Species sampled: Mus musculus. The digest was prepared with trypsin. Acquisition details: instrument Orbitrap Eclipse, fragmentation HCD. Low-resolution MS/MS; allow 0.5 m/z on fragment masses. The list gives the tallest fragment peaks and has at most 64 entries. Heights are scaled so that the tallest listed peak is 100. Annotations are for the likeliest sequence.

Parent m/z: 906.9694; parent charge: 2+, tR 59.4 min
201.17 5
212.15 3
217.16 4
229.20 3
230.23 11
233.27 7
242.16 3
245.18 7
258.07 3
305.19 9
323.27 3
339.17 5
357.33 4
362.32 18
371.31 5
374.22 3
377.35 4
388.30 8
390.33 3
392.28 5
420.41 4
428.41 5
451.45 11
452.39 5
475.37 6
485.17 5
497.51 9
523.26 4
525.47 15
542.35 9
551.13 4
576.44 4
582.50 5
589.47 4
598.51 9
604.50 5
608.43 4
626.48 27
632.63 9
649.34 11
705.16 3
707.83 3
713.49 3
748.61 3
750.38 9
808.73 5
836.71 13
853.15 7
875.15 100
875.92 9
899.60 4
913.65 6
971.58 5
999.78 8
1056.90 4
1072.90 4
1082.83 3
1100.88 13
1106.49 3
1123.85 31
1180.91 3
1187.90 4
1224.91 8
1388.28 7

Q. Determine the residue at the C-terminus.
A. R = arginine.

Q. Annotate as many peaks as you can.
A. y5+ (713.49) | y9+ (1187.90) | b1+ (362.32) | b2+ (525.47) | b3+ (626.48) | b5+ (836.71) | b6+ (999.78) | b7+ (1100.88) | y2-NH3+ (305.19) | y3-H2O+ (451.45) | b3-H2O+ (608.43) | b7-H2O+ (1082.83) | a2+ (497.51) | a5+ (808.73) | a3+ or y4-H2O+ (598.51)

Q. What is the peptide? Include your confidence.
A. (+304.21)-GYTPIYTPFFM(+15.99)R
Probability correct: 0.99
Other possibilities: n/a